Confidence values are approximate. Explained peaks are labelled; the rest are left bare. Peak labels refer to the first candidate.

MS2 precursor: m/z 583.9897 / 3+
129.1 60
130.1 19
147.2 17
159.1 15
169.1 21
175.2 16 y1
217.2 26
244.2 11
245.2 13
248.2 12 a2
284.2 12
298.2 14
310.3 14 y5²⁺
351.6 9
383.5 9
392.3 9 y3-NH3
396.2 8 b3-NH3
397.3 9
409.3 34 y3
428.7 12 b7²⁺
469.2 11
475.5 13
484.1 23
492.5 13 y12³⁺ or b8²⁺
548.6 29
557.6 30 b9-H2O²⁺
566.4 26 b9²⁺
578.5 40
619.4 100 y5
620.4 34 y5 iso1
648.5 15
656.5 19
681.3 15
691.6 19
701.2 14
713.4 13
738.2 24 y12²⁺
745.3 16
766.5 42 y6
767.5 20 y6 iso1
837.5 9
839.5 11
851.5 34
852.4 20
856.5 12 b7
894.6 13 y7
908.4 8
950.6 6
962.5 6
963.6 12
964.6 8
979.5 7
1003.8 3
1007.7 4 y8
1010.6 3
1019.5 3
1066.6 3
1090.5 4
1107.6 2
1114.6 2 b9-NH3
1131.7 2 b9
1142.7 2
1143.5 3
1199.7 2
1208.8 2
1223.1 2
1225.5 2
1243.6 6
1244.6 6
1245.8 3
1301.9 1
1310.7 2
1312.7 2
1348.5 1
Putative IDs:
- QFHDSKIKFPLPHR (prob. 99%)
Explained intensity: 40%
Bonds covered: 7 of 13
From protein: Large ribosomal subunit protein eL20 (RPL18A, Q02543)
Organism: Homo sapiens

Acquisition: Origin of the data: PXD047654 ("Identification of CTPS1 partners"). Species of origin: Homo sapiens. The study asks which proteins associate with the CTP synthetase CTPS1. GFP-tagged CTPS1 or GFP alone was stably expressed in CTPS1-knockout HEK293T cells and pulled down with anti-GFP beads for interactor identification by LC-MS/MS, with four independent samples per bait. The sample: strain: HEK293T; material: cells; extract: GFP-Trap immunoprecipitate, on-bead tryptic digest. Enzymatic digestion was performed using trypsin. Instrument = Orbitrap Fusion; fragmentation = HCD. Fragment masses are of low resolution, good to about 0.5 m/z.